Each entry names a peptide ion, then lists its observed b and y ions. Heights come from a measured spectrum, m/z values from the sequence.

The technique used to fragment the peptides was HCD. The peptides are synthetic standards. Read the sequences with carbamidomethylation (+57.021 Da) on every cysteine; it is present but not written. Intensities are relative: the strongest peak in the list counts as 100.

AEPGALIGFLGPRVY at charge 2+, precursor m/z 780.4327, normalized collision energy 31
680.393:100% y13²⁺
908.499:92% y8
591.325:48% y5
1021.583:47% y9
1134.667:21% y10
704.409:20% y6
201.087:19% b2
534.303:18% y4
539.282:16% b6
851.477:15% y7
1359.778:15% y13
426.198:12% b5
1262.726:11% y12
652.366:7% b7
1205.704:7% y11
355.161:4% b4
511.295:4% y9²⁺
709.388:2% b8
856.456:2% b9
281.150:1% y2
298.140:1% b3
969.540:1% b10

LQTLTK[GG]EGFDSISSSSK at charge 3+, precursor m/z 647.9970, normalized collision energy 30
242.150:100% b2
495.241:86% y5
1014.474:85% y10
810.384:76% y8
695.357:63% y7
743.855:50% y13²⁺
1143.516:50% y11
850.921:45% y15²⁺
693.331:30% y12²⁺
608.325:29% y6
343.198:25% b3
408.209:25% y4
957.452:23% y9
147.113:19% y1
321.177:18% y3
800.397:16% y14²⁺
234.145:15% y2
1385.654:9% y12
898.439:5% b16²⁺
456.282:4% b4
1486.702:4% y13

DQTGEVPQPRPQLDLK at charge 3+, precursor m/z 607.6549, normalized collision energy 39
260.197:100% y2
1191.684:92% y10
244.093:87% b2
147.113:82% y1
596.346:68% y10²⁺
966.573:55% y8
713.419:13% y6
645.880:11% y11²⁺
345.140:9% b3
375.224:9% y3
789.436:9% y14²⁺
483.790:8% y8²⁺
1094.632:8% y9
738.912:7% y13²⁺
488.308:5% y4
547.819:4% y9²⁺
357.213:3% y6²⁺
603.299:3% b11²⁺
1290.753:3% y11
710.401:1% y12²⁺

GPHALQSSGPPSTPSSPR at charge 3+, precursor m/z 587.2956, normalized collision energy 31
828.421:100% y8
463.241:73% y9²⁺
543.289:67% y5
835.406:55% b9
731.368:20% y7
644.336:15% y6
272.148:14% y5²⁺
414.714:9% y8²⁺
446.236:9% y4
604.320:9% b6
363.178:8% b4
778.384:8% b8
925.474:8% y9
155.081:7% b2
476.262:7% b5
982.495:6% y10
691.352:5% b7
175.119:4% y1
292.140:4% b3
466.733:4% b10²⁺
578.783:4% y12²⁺
322.672:3% y6²⁺
359.204:3% y3
491.751:3% y10²⁺
515.259:3% b11²⁺
793.384:3% b17²⁺
932.458:3% b10
272.172:2% y2
418.206:2% b9²⁺
1217.591:2% b13

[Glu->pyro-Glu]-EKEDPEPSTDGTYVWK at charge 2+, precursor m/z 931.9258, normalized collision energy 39
484.204:100% b4
333.192:95% y2
240.134:70% b2
369.177:55% b3
710.299:37% b6
147.113:34% y1
1153.552:25% y10
432.261:20% y3
753.393:19% y6
581.257:16% b5
595.324:13% y4
868.420:8% y7
1056.500:8% y9
969.468:5% y8
696.372:4% y5
1110.459:4% b10
1268.528:4% b12
1379.648:4% y12
498.219:3% b9²⁺
1167.480:3% b11
894.384:2% b8
1431.591:2% b13
995.432:1% b9
1282.595:1% y11

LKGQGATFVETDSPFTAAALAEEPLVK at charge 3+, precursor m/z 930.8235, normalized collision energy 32
456.318:100% y4
785.440:73% y7
898.524:50% y8
969.562:47% y9
1040.599:37% y10
714.403:32% y6
1111.636:22% y11
585.361:18% y5
1334.659:17% b13
246.181:16% y2
902.509:15% b9
1212.683:15% y12
803.441:11% b8
147.113:10% y1
1031.552:10% b10
555.325:8% b6
1247.627:8% b12
656.373:7% b7
1456.805:7% y14
242.186:5% b2
1359.752:5% y13
359.265:4% y3
667.833:4% b13²⁺
728.906:4% y14²⁺
840.417:4% b16²⁺
1132.600:4% b11
427.266:3% b4
716.359:3% b14²⁺
875.936:3% b17²⁺
911.455:3% b18²⁺
299.208:2% b3
556.322:2% y11²⁺
624.317:2% b12²⁺
946.973:2% b19²⁺
1003.515:2% b20²⁺
1578.780:2% b15
484.288:1% b5
789.894:1% b15²⁺
880.459:1% y17²⁺

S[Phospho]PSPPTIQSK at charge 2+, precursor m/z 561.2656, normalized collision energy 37
770.441:100% y7
673.388:86% y6
265.058:44% b2
385.724:44% y7²⁺
234.145:25% y2
147.113:23% y1
362.203:15% y3
576.335:15% y5
337.198:12% y6²⁺
475.287:11% y4
352.090:10% b3
857.473:8% y8

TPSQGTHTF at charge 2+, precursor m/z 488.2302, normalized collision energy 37
777.353:100% y7
199.108:63% b2
267.134:53% y2
404.193:49% y3
562.262:47% y5
355.167:37% b7²⁺
437.706:37% y8²⁺
166.086:35% y1
690.321:16% y6
874.405:16% y8
286.140:11% b3
572.267:11% b6
709.326:11% b7
471.220:10% b5
505.241:8% y4
405.691:5% b8²⁺
414.198:5% b4